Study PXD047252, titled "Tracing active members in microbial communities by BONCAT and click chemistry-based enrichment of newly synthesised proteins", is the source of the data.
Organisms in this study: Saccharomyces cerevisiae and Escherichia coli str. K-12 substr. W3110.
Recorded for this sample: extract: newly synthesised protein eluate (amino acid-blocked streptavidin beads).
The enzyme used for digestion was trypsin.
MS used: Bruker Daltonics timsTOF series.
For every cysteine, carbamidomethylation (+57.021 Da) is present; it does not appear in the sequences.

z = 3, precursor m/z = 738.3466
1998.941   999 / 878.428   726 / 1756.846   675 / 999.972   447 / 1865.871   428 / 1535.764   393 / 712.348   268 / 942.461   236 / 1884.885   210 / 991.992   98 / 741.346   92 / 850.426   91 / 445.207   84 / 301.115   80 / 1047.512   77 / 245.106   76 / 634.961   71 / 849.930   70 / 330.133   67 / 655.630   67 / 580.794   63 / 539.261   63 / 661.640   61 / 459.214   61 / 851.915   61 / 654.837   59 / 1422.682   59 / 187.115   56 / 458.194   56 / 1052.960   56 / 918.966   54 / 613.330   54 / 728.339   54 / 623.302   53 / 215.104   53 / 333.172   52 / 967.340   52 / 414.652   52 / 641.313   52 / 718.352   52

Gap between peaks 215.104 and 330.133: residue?
The separation is 115.029, consistent with aspartate (D) at residue mass 115.027.

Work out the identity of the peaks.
{"333.17": "y3+ +DAK", "718.35": "y6+ +RND", "1047.51": "y9+ +DTL", "580.79": "y10++ +L", "1422.68": "y12+ +DF", "1535.76": "y13+ +L", "849.93": "y14++ +Y", "878.43": "y15++ +G", "942.46": "y16++ +Q", "1998.94": "y17+ +D", "999.97": "y17++", "215.10": "b2+ +DV", "330.13": "b3+ +D", "458.19": "b4+ +Q", "1865.87": "y16-H2O+", "301.12": "int(DQG)", "850.43": "y14++ isotope"}

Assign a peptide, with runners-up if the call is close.
* DVDQGYLDFLDTLRNDDAK (high, 99%)

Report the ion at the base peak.
m/z 1998.941: y17+, the last 17 residues (DQGYLDFLDTLRNDDAK), charge 1+.